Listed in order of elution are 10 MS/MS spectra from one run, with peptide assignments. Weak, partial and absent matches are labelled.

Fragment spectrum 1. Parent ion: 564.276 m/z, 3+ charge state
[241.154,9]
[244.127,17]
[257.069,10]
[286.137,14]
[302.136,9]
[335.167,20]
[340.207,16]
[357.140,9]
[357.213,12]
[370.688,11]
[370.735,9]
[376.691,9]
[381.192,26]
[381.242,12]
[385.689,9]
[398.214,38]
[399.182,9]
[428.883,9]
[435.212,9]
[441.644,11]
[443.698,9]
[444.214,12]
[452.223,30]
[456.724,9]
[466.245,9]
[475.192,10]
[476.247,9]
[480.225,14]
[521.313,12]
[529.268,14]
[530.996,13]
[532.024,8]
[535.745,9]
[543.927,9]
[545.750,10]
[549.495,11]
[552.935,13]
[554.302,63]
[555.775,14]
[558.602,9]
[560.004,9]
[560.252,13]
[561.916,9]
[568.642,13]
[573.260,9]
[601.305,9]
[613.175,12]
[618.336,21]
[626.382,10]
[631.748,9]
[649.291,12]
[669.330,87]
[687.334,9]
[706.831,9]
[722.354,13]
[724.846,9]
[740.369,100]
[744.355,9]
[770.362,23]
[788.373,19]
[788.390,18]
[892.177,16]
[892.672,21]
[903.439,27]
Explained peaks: 244.127 b2, 286.137 internal LGD, 335.167 y6++, 357.213 b3, 370.688 y7++, 381.192 y3-NH3, 385.689 b8-H2O++, 398.214 y3, 443.698 y8-NH3++, 452.223 y8++, 529.268 b5, 554.302 y5, 558.602 precursor-NH3+++, 560.252 b11-H2O++, 573.260 y11-NH3++, 669.330 y6, 687.334 b7, 706.831 b14-H2O++, 722.354 y7-H2O, 740.369 y7, 770.362 b8-H2O, 788.373 b8, 788.390 y15++, 903.439 y8
Candidate: DKLGDASTYADGVHNK
Est. probability: 99%
Measured neutral mass: 1689.806 Da

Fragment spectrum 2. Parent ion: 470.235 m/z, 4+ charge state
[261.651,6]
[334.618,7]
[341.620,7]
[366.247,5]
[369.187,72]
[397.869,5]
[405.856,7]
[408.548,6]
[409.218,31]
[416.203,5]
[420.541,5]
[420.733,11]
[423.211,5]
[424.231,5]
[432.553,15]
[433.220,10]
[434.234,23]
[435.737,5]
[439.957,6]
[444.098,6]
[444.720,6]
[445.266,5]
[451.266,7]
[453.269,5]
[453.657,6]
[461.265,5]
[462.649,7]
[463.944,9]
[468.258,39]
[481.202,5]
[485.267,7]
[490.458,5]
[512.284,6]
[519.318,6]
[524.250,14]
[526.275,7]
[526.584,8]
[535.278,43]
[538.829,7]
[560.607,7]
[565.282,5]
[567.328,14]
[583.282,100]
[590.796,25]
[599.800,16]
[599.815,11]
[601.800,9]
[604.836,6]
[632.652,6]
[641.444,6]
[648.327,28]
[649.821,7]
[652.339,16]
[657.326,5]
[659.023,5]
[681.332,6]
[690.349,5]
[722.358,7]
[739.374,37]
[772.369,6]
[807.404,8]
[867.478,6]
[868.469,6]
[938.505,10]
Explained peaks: 369.187 b3, 409.218 y3, 432.553 y11+++, 434.234 y7++, 468.258 b4, 524.250 y4, 526.275 y9-H2O++, 535.278 y9++, 565.282 b5-H2O, 583.282 b5, 590.796 y10-H2O++, 599.800 y10++, 648.327 y11++, 652.339 y5, 722.358 y6-NH3, 739.374 y6, 867.478 y7, 938.505 y8
Candidate: RPDVDPEMAKSKDSFR
Est. probability: 99%
Measured neutral mass: 1876.911 Da

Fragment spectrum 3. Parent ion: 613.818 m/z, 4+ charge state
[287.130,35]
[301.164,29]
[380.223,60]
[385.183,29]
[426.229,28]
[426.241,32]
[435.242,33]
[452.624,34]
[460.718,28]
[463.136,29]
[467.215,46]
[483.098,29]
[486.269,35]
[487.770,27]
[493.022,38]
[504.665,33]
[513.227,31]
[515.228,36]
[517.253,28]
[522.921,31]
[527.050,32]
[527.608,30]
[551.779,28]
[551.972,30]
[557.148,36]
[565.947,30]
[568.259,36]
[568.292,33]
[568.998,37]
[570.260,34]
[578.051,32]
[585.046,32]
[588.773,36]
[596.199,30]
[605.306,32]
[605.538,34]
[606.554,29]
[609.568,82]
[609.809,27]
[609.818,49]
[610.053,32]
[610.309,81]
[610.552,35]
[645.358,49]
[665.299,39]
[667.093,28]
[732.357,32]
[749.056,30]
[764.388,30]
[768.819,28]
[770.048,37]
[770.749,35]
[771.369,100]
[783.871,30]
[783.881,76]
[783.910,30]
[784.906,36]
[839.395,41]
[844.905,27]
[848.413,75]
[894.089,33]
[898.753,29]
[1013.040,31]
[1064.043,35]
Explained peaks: 435.242 b8-NH3++, 522.921 y13+++, 568.259 y9-NH3++, 609.568 precursor-NH3++++, 609.818 precursor-NH3++++ M+1, 645.358 b6, 771.369 y6, 783.881 y13++, 839.395 y14-NH3++
Candidate: KAKTSEIQSQAKAYFEKTHEQ
Est. probability: 60%
Not ruled out: anything else (prob. 40%)
Measured neutral mass: 2451.243 Da

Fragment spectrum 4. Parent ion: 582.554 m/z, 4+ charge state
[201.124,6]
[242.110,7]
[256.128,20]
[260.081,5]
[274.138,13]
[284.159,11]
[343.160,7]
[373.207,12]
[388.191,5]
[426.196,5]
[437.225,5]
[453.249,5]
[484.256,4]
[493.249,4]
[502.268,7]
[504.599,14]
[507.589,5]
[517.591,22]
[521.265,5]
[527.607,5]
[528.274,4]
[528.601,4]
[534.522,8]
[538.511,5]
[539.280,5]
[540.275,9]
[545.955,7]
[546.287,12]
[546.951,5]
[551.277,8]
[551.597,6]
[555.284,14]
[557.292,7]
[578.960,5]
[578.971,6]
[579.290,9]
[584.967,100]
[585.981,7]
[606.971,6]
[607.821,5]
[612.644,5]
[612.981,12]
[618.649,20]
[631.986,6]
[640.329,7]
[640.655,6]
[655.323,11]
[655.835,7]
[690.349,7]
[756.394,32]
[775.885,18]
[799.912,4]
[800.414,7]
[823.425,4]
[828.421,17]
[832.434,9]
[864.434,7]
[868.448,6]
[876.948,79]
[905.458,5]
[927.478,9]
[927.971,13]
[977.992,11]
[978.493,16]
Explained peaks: 201.124 internal VT, 256.128 b3-H2O, 274.138 b3, 343.160 internal TPGS, 373.207 b4, 426.196 internal PGSPS, 502.268 y5, 504.599 y15+++, 539.280 internal PGSPSL, 557.292 b6-H2O, 579.290 y11++, 584.967 y18+++, 618.649 y19+++, 655.835 y13-NH3++, 756.394 y15++, 799.912 y16++, 800.414 b17-H2O++, 828.421 y17++, 864.434 y9, 868.448 y18-NH3++, 876.948 y18++, 927.478 y19++, 977.992 y20++, 978.493 y20++ M+1
Candidate: SSVVTTPGSPSLGRHPGAHQGNLA
Est. probability: 90%
Measured neutral mass: 2326.187 Da

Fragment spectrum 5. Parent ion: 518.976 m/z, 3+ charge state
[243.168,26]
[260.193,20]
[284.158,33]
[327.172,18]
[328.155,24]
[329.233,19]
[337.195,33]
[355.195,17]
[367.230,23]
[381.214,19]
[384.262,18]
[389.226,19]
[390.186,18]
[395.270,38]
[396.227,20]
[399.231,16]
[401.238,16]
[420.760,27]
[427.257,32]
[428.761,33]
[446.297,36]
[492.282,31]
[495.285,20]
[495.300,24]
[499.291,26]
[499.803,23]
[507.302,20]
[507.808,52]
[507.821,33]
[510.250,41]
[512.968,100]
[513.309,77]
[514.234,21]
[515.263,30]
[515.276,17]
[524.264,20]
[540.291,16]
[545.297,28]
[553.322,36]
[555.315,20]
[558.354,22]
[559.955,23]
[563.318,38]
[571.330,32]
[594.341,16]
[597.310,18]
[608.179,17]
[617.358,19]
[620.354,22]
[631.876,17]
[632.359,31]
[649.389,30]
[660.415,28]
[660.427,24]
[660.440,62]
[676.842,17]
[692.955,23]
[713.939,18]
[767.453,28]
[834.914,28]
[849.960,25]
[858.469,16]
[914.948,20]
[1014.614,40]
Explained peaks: 243.168 y2-NH3, 260.193 y2, 284.158 internal SPV, 327.172 b3-H2O, 328.155 b3-NH3, 355.195 internal PEK, 381.214 internal SPVP, 401.238 internal TLVS, 446.297 y4, 499.291 y9-NH3++, 507.808 y9++, 512.968 precursor-H2O+++, 524.264 b5-NH3, 555.315 b10++, 649.389 y12++, 660.427 y6, 1014.614 y9
Candidate: EKSPVPEKTLVSLK
Est. probability: 90%
Measured neutral mass: 1553.906 Da

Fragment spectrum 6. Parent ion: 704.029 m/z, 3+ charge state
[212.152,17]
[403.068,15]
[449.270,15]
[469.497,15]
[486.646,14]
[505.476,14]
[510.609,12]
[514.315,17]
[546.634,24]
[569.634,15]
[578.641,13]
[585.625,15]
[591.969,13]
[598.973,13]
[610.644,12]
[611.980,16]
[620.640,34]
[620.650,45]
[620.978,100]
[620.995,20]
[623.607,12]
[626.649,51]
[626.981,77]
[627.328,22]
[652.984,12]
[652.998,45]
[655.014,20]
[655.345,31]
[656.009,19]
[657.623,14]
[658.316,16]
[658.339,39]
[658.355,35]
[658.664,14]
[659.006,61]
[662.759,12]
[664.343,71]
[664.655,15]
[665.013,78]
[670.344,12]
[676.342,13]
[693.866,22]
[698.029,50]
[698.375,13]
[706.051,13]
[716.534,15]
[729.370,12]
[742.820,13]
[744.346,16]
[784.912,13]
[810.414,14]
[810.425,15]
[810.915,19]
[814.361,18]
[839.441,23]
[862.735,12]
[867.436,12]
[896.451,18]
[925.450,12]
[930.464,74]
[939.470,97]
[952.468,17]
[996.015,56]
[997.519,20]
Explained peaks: 449.270 b8++, 698.029 precursor-H2O+++, 810.425 b14++, 867.436 b16++, 930.464 b18-H2O++, 939.470 b18++, 996.015 b19++
Candidate: SRLLERAAKMNDSFGGGSLT
Est. probability: 90%
Measured neutral mass: 2109.065 Da

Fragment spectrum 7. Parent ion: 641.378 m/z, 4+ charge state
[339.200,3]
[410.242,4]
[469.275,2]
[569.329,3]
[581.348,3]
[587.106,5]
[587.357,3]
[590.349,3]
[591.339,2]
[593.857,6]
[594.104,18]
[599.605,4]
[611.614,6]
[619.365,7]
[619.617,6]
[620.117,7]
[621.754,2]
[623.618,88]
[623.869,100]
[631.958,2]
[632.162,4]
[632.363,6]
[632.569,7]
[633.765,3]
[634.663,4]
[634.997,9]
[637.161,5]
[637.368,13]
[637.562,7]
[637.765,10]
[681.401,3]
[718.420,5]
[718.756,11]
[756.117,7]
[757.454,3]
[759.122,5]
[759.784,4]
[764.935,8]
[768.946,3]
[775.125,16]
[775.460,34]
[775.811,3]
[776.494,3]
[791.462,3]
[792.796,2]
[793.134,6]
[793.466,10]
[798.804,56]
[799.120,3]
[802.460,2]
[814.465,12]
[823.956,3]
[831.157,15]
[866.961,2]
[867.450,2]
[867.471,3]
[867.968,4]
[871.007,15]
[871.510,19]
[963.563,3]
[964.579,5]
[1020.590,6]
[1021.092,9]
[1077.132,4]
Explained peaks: 410.242 b5, 619.365 b7-H2O, 623.618 y23++++, 623.869 y23++++ M+1, 637.368 b7, 718.420 y19+++, 718.756 y19+++ M+1, 756.117 y20+++, 764.935 y13++, 775.125 y21+++, 775.460 y21+++ M+1, 798.804 y22+++, 814.465 y14++, 831.157 y23+++, 871.007 y15++, 871.510 y15++ M+1, 963.563 y17++, 1020.590 y18++, 1021.092 y18++ M+1, 1077.132 y19++
Candidate: APAGILNGKLVSAQIRDRLKNQVT
Est. probability: 90%
Measured neutral mass: 2561.483 Da

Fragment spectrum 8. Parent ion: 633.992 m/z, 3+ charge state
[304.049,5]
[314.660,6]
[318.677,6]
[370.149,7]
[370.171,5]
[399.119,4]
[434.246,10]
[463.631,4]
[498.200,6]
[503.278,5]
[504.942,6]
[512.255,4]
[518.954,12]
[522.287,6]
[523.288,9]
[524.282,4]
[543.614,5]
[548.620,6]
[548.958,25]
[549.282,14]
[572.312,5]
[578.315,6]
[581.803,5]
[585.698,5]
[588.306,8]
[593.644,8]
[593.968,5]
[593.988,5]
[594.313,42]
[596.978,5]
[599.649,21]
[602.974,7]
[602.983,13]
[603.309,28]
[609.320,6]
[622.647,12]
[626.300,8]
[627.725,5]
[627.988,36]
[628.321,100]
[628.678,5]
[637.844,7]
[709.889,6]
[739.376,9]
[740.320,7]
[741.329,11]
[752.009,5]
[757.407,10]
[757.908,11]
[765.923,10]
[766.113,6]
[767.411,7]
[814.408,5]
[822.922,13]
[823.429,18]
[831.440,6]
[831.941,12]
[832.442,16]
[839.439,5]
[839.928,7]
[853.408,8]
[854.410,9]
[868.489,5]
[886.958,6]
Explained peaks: 314.660 b5++, 370.149 y3, 370.171 b6-H2O++, 434.246 y7++, 498.200 y4, 572.312 y9++, 626.300 y5, 627.988 precursor-H2O+++, 628.321 precursor-NH3+++, 637.844 b10++, 739.376 y6, 740.320 b6-NH3, 757.407 b12-NH3++, 757.908 b12-NH3++ M+1, 765.923 b12++, 822.922 b13-NH3++, 823.429 b13-NH3++ M+1, 831.440 b13++, 853.408 b7-NH3
Candidate: QDLDRELYKLKQMYG
Est. probability: 99%
Measured neutral mass: 1898.954 Da

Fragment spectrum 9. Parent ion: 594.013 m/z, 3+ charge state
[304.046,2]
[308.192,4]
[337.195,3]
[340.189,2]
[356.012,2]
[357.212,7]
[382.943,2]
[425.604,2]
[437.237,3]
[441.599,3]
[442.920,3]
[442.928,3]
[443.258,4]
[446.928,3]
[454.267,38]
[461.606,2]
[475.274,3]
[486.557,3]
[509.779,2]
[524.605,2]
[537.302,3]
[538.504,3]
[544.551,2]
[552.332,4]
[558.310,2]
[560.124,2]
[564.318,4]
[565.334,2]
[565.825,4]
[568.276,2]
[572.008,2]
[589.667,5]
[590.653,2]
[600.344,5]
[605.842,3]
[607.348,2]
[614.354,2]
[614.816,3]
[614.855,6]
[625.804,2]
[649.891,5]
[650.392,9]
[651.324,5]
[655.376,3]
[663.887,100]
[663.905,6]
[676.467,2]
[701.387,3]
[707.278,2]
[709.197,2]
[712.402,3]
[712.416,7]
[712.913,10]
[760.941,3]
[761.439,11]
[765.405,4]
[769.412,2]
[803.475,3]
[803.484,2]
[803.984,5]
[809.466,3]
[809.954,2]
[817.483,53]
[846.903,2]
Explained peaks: 337.195 b3, 340.189 y3-NH3, 357.212 y3, 437.237 y4-NH3, 454.267 y4, 565.825 b10++, 605.842 b11-NH3++, 614.354 b11++, 650.392 y6, 651.324 b6, 655.376 b12-NH3++, 663.887 b12++, 712.416 b13++, 712.913 b13++ M+1, 760.941 b14++, 817.483 b15++
Candidate: KAHQDALPRLPVPPLQ
Est. probability: 99%
Measured neutral mass: 1779.017 Da

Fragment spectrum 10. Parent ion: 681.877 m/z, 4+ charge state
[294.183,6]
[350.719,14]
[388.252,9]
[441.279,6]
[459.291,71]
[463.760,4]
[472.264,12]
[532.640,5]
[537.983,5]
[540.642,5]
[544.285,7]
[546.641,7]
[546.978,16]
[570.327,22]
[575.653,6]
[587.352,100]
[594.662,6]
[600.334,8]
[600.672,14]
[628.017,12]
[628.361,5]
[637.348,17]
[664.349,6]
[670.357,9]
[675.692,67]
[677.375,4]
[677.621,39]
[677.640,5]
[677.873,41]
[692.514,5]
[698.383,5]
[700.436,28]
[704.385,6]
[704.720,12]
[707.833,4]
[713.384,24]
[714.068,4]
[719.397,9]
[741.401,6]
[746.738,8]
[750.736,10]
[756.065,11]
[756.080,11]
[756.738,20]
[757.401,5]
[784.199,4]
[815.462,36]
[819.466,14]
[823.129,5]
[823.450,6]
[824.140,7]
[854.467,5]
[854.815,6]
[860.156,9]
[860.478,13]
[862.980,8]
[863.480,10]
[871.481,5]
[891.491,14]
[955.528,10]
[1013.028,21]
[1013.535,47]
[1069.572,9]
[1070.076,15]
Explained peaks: 294.183 y5++, 350.719 y6++, 388.252 y3, 441.279 y4-H2O, 459.291 y4, 463.760 y8-NH3++, 472.264 y8++, 544.285 y10++, 546.641 b14+++, 570.327 y5-NH3, 575.653 b15+++, 587.352 y5, 594.662 b16+++, 637.348 b17+++, 675.692 b18+++, 677.375 precursor-H2O++++, 677.621 precursor-NH3++++, 677.873 precursor-NH3++++ M+1, 700.436 y6, 713.384 b19+++, 756.080 b20+++, 815.462 y7, 819.466 b14++, 854.467 b15-NH3++, 860.156 b23+++, 862.980 b15++, 863.480 b15++ M+1, 891.491 b16++, 955.528 b17++, 1013.028 b18++, 1013.535 b18++ M+1, 1069.572 b19++, 1070.076 b19++ M+1
Candidate: (+42.01)-ASATRVIQKLRNWASGQDLQAKLQ
Est. probability: 90%
Measured neutral mass: 2723.479 Da

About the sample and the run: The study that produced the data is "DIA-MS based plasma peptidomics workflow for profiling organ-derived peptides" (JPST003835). The sample was prepared from Mus musculus. Experimental condition: material: kidney; extract: endogenous peptide extract. Note that the peptides were measured with no protease digestion. Mass spectrometer used: timsTOF HT.